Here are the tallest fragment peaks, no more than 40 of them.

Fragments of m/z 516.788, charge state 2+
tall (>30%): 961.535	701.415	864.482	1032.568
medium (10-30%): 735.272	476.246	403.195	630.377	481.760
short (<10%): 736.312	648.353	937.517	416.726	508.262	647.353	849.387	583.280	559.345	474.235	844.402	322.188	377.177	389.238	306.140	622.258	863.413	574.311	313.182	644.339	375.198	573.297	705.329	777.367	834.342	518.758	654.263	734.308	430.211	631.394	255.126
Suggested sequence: APYAAAVLEK
Certainty: 0.99
PTMs: none | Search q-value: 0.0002 | Protein match: Protein-L-isoaspartate O-methyltransferase (CCNA_01378, A0A0H3C774) | Protein's organism: Caulobacter vibrioides | Precursor neutral mass: 1031.561 Da | Termini: one end was not made by the enzyme
Fragment ions: 389.24 -> y3+; 403.20 -> b4+; 474.24 -> b5+; 559.35 -> y5+; 630.38 -> y6+; 644.34 -> b7+; 701.42 -> y7+; 864.48 -> y8+; 961.54 -> y9+; 1032.57 -> precursor+

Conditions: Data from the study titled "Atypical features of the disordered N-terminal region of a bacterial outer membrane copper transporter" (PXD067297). Taxon: Caulobacter vibrioides NA1000. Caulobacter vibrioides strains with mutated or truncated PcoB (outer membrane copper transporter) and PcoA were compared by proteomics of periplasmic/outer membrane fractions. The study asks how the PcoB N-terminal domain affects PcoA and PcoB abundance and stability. Digestion enzyme: trypsin. Tandem mass spectra were obtained on timsTOF Pro.